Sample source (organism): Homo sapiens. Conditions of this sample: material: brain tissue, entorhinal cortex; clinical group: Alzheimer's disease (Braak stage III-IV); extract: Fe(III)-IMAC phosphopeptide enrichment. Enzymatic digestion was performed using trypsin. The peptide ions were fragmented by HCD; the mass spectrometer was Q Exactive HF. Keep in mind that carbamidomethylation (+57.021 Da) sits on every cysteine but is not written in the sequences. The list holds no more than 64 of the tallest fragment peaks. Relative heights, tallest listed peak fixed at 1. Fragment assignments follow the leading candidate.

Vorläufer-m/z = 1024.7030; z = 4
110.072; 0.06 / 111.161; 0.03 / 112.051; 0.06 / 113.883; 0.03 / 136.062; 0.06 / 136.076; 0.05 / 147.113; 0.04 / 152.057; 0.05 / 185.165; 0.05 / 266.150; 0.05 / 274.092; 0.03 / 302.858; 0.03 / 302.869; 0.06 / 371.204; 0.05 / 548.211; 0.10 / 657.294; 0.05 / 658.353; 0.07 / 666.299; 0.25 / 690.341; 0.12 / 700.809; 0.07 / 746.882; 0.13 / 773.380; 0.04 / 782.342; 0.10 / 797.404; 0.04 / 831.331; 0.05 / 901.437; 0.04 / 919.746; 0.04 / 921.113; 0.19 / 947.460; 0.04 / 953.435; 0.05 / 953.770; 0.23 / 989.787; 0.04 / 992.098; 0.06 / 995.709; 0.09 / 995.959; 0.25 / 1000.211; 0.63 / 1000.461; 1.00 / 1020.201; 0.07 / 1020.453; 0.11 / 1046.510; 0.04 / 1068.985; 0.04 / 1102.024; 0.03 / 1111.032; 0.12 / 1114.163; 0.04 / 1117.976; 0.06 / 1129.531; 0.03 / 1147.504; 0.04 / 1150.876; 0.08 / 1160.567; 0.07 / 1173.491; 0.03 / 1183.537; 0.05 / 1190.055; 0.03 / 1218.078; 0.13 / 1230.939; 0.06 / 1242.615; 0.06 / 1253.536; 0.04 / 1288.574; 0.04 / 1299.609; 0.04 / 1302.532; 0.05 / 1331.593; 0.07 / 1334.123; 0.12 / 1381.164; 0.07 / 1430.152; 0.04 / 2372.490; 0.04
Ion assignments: 147.113 -> y1 | 371.204 -> y3 | 658.353 -> y6 | 773.380 -> y7 | 901.437 -> y8 | 1147.504 -> y10 | 1331.593 -> y12 | 666.299 -> y12^2 | 831.331 -> y14^2 | 1302.532 -> y23^2 | 1183.537 -> y33^3 | 548.211 -> b5 | 1129.531 -> b12 | 1242.615 -> b13 | 690.341 -> b14^2 | 746.882 -> b15^2 | 797.404 -> b16^2 | 947.460 -> b19^2 | 1046.510 -> b21^2 | 1111.032 -> b22^2 | 1160.567 -> b23^2 | 1218.078 -> b24^2 | 1299.609 -> b25^2 | 657.294 -> y12-H2O^2 | 700.809 -> y13-H3PO4^2 | 782.342 -> y14-H3PO4^2 | 1253.536 -> y23-H3PO4^2 | 1102.024 -> b22-H2O^2 | 1334.123 -> b26-H3PO4^2 | 1000.211 -> prec-H3PO4^4 | 1020.201 -> prec-H2O^4 | 1020.453 -> prec-NH3^4 | 110.072 -> imm(H) | 136.076 -> imm(Y) | 1000.461 -> prec-H3PO4^4 M+1
Top candidate: [-17.0265]-QSPDHPTVGAGVLHITENGPTEVDYS[+79.9663]PSDMQDSSLSHK [0.98]
Chemical formula: C170H260N47O67PS
Calculated mass: 4094.7841 Da
Protein: Microtubule-associated protein 1B (MAP1B, P46821)
Taxon: Homo sapiens
Precursor neutral mass: 4094.783 Da
Residues whose order the peaks leave open: Q1-H5, P6-V12, E17-G19, P20-T21, P27-S28, D29-M30, S33-L35, S36-H37